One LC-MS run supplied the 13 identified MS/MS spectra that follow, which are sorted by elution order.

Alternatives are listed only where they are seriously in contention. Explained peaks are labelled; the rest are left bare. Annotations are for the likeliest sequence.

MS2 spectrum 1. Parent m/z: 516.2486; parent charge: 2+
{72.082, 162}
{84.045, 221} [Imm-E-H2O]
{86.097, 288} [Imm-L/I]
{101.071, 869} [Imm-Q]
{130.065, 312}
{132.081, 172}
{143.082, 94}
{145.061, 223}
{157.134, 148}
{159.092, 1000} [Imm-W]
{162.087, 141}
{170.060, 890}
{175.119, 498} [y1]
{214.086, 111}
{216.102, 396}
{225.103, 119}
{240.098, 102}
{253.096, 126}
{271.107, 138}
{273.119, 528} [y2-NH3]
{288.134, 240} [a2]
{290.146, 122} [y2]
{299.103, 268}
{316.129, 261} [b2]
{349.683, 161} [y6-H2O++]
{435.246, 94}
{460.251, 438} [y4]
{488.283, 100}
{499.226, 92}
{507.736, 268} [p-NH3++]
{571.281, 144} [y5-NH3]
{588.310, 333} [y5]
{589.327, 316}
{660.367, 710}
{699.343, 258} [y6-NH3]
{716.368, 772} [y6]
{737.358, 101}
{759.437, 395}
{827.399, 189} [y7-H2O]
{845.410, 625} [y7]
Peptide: WEQQGLDR - firm
Mods: none; Share of listed intensity explained: 58%; Measured neutral mass: 1030.483 Da

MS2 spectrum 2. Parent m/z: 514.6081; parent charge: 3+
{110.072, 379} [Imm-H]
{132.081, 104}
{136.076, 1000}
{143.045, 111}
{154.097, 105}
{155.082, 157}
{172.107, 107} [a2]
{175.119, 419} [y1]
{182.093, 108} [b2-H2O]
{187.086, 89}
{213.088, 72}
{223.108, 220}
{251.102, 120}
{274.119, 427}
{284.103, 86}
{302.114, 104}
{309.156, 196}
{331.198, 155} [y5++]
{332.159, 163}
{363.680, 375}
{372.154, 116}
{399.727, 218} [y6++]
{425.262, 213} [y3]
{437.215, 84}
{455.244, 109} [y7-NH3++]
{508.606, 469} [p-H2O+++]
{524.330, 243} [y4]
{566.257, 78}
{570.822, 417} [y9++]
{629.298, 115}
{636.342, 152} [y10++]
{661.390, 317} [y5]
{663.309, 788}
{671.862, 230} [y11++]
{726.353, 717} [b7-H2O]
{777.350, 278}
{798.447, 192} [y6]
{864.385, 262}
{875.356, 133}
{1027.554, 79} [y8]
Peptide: QAAMITQHHVHLR - firm
Mods: none; Share of listed intensity explained: 47%; Measured neutral mass: 1540.802 Da
Probably mixed in: YSNPEFDR/2 at m/z 514.23, with 251.10 = b2; 437.22 = y3; 566.26 = y4; 663.31 = y5; 777.35 = y6; 864.39 = y7

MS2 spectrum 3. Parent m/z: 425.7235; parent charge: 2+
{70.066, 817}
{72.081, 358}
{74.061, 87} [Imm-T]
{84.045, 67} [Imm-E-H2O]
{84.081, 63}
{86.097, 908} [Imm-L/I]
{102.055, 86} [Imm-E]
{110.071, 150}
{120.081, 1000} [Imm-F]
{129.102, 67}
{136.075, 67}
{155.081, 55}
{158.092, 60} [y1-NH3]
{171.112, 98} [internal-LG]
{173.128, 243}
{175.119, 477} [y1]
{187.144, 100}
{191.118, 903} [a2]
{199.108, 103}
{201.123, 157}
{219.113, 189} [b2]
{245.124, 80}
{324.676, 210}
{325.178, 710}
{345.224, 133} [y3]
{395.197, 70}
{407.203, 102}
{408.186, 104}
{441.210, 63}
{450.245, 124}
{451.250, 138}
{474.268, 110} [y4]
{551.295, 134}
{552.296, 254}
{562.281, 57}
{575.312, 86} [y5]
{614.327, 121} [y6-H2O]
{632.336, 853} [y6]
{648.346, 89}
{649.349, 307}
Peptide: AFGTELGR - firm
Mods: none; Share of listed intensity explained: 53%; Measured neutral mass: 849.432 Da

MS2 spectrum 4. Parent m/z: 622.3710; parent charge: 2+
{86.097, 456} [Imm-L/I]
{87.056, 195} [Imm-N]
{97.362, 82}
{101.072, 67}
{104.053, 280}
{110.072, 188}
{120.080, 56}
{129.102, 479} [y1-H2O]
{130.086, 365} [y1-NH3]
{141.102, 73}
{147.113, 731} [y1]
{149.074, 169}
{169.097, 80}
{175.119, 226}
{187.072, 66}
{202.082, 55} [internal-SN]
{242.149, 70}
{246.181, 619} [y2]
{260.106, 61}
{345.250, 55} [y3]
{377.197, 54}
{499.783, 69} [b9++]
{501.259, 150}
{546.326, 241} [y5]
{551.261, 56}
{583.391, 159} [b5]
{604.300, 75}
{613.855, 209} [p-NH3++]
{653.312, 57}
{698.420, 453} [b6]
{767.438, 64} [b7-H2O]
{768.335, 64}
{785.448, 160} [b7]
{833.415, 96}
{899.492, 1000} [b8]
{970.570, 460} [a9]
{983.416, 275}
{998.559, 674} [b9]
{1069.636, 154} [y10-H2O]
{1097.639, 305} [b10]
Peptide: RIVTIDSNVVK - firm
Mods: none; Share of listed intensity explained: 75%; Measured neutral mass: 1242.727 Da

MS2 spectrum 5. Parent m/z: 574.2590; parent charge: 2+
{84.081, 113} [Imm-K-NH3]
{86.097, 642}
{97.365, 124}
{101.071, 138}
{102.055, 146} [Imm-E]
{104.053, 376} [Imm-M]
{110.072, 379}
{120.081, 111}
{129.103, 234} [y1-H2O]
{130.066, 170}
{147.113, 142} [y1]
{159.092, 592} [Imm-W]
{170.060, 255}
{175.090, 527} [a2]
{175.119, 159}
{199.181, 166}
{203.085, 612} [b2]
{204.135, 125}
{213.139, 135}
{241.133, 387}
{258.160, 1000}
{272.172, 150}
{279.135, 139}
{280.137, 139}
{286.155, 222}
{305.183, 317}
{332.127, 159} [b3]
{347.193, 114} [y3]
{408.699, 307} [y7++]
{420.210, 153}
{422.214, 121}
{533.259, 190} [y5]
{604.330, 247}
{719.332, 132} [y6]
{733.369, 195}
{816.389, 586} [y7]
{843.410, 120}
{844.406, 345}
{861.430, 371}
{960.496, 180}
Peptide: MAEPWGEAEK - firm
Mods: none; Share of listed intensity explained: 39%; Measured neutral mass: 1146.503 Da
Probably mixed in: WVQEALDTGK/2 at m/z 573.79, with 204.14 = y2; 286.16 = b2; 305.18 = y3; 420.21 = y4; 604.33 = y6; 733.37 = y7; 861.43 = y8; 960.50 = y9

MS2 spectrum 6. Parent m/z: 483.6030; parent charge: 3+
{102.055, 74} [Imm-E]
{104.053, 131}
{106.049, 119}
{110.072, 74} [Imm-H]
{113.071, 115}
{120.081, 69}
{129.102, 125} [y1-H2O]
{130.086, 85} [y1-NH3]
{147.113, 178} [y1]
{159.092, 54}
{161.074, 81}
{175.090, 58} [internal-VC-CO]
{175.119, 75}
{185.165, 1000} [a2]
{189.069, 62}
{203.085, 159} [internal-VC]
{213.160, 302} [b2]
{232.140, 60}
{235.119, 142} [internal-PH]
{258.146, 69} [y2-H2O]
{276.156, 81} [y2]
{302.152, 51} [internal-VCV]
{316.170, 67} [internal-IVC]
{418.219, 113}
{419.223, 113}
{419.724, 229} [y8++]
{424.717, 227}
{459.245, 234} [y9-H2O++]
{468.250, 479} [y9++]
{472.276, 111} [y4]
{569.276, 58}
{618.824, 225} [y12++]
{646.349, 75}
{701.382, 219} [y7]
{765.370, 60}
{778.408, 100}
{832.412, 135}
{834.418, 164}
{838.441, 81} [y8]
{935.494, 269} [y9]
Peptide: VIVCVPHGATPVEK - good
Measured neutral mass: 1447.787 Da

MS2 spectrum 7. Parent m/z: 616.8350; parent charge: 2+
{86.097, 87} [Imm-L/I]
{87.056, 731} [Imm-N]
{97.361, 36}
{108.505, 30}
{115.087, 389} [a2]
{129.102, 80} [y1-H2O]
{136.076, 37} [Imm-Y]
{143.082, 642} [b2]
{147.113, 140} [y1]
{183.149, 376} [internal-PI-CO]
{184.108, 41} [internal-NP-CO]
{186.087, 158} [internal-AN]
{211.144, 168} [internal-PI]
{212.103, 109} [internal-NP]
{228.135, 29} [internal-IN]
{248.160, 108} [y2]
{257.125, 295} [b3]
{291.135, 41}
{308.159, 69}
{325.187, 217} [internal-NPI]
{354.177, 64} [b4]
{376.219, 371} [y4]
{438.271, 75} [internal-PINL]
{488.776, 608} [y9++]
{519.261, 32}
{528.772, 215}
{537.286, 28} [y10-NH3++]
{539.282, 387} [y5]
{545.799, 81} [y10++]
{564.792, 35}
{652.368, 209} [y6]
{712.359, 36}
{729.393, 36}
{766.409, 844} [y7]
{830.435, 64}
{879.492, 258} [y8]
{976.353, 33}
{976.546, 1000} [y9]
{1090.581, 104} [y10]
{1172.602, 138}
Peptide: AANPINLYGATK - firm
Mods: none; Share of listed intensity explained: 91%; Measured neutral mass: 1231.655 Da

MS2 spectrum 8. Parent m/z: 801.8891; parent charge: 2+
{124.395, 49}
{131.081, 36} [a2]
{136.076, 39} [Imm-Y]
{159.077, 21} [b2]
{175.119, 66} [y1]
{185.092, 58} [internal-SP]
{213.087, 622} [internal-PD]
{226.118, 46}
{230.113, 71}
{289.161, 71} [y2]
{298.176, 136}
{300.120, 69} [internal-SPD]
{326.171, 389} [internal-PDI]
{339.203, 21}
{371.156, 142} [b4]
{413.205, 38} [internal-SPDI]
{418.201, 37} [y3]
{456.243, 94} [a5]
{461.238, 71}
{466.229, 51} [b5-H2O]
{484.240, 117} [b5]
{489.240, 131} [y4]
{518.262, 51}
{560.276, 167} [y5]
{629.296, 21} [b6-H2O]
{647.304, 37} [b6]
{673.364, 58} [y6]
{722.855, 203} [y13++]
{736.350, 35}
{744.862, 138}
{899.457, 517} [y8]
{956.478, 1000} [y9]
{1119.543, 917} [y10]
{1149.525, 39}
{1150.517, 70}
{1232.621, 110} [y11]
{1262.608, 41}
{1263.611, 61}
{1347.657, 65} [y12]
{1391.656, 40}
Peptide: ASPDIYGPELAAENR - firm
Mods: none; Share of listed intensity explained: 85%; Measured neutral mass: 1601.764 Da

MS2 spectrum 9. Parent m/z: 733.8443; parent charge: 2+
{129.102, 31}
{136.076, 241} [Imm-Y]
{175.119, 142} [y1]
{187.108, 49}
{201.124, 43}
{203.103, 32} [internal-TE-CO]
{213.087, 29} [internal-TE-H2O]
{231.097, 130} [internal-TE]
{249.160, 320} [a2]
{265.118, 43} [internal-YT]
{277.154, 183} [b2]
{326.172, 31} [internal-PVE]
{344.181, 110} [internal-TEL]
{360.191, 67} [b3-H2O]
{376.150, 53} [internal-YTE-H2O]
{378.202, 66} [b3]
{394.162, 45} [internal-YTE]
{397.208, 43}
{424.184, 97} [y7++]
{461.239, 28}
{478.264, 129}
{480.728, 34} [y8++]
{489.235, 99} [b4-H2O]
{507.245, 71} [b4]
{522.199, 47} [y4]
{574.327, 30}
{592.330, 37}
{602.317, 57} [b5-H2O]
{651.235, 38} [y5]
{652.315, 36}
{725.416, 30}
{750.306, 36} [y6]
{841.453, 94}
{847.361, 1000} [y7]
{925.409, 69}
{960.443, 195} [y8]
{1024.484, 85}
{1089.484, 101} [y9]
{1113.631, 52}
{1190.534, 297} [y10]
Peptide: LYTELPVEECDR - good
Measured neutral mass: 1465.674 Da

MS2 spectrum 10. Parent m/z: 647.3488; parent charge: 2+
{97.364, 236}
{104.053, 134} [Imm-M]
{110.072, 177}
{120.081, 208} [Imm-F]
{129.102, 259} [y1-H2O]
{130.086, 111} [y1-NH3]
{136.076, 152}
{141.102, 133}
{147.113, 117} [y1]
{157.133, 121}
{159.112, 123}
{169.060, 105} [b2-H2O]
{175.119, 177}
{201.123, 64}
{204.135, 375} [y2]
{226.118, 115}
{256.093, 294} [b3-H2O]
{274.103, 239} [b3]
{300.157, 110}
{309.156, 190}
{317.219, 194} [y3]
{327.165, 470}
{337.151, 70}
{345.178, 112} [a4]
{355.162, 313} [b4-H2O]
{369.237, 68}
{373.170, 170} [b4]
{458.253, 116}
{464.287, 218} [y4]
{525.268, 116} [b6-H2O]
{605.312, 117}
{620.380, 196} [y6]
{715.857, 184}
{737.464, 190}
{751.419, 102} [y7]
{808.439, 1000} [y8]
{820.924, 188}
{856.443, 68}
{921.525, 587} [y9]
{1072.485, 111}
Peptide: EGSVLGMGVFIGK - firm
Mods: none; Share of listed intensity explained: 60%; Measured neutral mass: 1292.683 Da

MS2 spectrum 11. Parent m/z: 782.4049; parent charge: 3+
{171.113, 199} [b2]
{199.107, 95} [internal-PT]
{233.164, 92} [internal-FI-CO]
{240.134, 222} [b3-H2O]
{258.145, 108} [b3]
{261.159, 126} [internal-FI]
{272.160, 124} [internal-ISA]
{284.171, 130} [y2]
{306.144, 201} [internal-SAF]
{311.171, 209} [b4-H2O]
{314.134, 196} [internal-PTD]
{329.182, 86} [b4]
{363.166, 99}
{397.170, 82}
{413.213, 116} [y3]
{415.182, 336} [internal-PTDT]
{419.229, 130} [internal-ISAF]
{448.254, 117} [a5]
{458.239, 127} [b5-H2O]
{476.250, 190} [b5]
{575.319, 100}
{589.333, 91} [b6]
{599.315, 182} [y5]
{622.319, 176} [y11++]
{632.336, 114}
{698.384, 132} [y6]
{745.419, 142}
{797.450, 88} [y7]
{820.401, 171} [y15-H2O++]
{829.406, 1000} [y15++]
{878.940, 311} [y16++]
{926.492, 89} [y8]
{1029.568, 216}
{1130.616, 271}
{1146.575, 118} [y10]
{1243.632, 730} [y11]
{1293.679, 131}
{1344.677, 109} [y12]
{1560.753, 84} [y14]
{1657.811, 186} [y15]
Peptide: GISAFIVPTDTPGYEVVSVEHK - firm
Mods: none; Share of listed intensity explained: 84%; Measured neutral mass: 2344.193 Da

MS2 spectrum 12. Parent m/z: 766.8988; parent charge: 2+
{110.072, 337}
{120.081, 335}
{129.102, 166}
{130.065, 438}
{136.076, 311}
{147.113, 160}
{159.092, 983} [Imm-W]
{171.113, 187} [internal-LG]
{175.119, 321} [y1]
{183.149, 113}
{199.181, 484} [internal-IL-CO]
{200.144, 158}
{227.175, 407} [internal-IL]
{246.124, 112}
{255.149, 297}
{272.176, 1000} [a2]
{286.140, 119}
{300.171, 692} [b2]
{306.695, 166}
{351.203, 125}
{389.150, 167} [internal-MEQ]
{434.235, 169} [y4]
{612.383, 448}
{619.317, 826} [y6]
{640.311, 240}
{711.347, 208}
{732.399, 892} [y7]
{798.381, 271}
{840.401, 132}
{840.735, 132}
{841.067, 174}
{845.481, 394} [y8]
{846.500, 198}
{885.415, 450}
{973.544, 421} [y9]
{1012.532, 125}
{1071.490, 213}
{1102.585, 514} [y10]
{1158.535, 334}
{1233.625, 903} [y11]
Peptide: WLMEQILGQTTGR - firm
Mods: none; Share of listed intensity explained: 59%; Measured neutral mass: 1531.783 Da

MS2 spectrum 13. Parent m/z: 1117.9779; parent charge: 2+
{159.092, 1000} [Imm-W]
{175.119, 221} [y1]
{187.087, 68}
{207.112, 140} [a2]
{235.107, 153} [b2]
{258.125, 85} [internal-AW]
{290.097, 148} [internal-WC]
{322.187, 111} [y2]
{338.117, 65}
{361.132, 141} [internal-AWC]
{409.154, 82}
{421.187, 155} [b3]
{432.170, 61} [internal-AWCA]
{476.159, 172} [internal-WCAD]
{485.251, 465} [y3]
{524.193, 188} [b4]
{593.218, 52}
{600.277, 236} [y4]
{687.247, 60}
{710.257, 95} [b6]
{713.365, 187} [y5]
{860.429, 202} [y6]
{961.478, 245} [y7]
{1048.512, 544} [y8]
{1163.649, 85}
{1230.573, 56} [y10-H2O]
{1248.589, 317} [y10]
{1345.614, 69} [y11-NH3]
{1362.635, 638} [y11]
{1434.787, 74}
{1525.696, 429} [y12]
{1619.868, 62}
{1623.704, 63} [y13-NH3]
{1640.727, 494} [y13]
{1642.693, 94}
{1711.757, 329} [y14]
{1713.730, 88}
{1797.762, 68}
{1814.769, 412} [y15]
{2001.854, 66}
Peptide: YAWCADYNEASTFLDYFR - good
Measured neutral mass: 2233.941 Da

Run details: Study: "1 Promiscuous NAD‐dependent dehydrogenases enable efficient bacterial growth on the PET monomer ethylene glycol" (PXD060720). Sample source (organism): Paracoccus denitrificans SD1. Sample conditions: material: cells. For digestion, trypsin was used. How were the spectra acquired? On Orbitrap Exploris 480, using HCD.